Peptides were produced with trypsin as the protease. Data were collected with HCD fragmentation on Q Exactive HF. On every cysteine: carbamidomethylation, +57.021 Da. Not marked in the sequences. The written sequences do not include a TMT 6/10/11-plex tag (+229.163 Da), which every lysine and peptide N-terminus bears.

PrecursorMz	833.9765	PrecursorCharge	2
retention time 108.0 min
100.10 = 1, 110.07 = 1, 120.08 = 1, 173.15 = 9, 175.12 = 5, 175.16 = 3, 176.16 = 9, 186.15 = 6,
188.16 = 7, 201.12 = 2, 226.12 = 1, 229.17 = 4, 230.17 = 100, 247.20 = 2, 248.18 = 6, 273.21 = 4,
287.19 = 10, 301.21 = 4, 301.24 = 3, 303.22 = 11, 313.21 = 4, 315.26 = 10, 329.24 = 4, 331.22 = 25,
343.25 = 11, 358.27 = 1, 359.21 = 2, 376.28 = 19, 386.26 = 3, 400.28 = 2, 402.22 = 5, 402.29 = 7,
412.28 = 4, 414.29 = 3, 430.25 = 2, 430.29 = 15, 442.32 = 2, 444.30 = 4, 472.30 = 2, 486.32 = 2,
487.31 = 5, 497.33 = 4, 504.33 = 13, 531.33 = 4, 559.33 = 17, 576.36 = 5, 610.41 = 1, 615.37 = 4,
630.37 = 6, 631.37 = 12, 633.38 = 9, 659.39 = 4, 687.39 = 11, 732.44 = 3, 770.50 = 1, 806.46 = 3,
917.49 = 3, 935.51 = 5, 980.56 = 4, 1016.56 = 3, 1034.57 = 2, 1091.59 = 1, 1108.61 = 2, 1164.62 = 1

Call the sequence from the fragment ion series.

The precursor ion (m/z 833.9765, charge 2+) has a neutral mass of 1665.938 Da.

y series read C-terminus first; origin at water plus a proton (19.018):
y1 376.28: +357.26 = K(+229.16)
y2 504.33: +128.05 = Q
y3 633.38: +129.05 = E
y4 732.44: +99.06 = V
y6 980.56: +248.12 = possibly F + T
y7 1108.61: +128.05 = Q
Step from the final y ion to the whole peptide (MH+): 558.34 = unidentified residues

b ions: N-terminus first, starting mass one proton (1.007):
b1 331.22: +330.21 = T with the terminal +229.16
b2 430.29: +99.07 = V
b3 559.33: +129.04 = E
b4 687.39: +128.06 = Q
b6 935.51: +248.12 = possibly F + T
b7 1034.57: +99.06 = V
MH+ minus water minus the last b ion: 614.37 = unidentified residues

Sequence with mass gaps: TVEQ[248.12]VEQK.

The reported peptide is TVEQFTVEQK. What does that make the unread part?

248.12 Da is FT, whose residues add up to 248.116.
Peptide mass: 1665.934 Da (calculated).

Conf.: 99%
Fragment assignments: 120.08 [imm(F)] | 230.17 [whole tag] | 303.22 [a1] | 331.22 [b1] | 358.27 [y1-H2O] | 376.28 [y1] | 402.29 [a2] | 412.28 [b2-H2O] | 430.29 [b2] | 486.32 [y2-H2O] | 487.31 [y2-NH3] | 504.33 [y2] | 531.33 [a3] | 559.33 [b3] | 615.37 [y3-H2O] | 633.38 [y3] | 659.39 [a4] | 687.39 [b4] | 732.44 [y4] | 917.49 [b6-H2O] | 935.51 [b6] | 980.56 [y6] | 1016.56 [b7-H2O] | 1034.57 [b7] | 1091.59 [y7-NH3] | 1108.61 [y7]